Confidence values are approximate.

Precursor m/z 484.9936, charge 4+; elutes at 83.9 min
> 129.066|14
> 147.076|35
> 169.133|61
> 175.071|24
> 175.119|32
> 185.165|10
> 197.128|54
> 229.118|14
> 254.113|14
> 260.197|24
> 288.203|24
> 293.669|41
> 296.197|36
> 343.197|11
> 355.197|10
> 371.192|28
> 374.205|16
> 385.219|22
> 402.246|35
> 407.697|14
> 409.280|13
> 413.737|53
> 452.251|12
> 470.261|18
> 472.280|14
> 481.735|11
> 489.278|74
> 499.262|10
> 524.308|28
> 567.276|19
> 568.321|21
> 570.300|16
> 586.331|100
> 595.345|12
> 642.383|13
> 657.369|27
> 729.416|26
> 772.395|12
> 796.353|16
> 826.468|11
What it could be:
1. SSPVVIDASTAIDAPSNLR, carrying an aluminium ion in place of three protons (+23.958 Da) at an undetermined site: good
From protein: Fibronectin (FN1, P02751)
Residues: 1983-2001
Precursor neutral mass: 1935.945 Da
Interpreted peaks: 147.076 a2, 169.133 internal PV-CO, 175.071 b2, 175.119 y1, 197.128 internal PV, 229.118 internal ID, 254.113 b3-H2O, 288.203 y2, 293.669 y5++, 296.197 internal PVV, 343.197 a4, 371.192 b4, 385.219 y3-NH3, 402.246 y3, 409.280 internal PVVI, 452.251 b5-H2O, 470.261 b5, 481.735 y9-H2O++, 489.278 y4, 524.308 internal PVVID, 568.321 y5-H2O, 586.331 y5, 595.345 internal PVVIDA, 657.369 y6, 796.353 y7

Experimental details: In terms of species, the sample is from Homo sapiens. The study examines newly synthesised proteins in human intervertebral disc tissue to compare young (scoliosis surgery) and aged degenerated discs. Nucleus pulposus and annulus fibrosus explants were cultured ex vivo with heavy arginine and lysine so that only newly made proteins carry the label. Cleavage enzyme: trypsin. Fragment spectra were generated by HCD and measured on Orbitrap Fusion Lumos.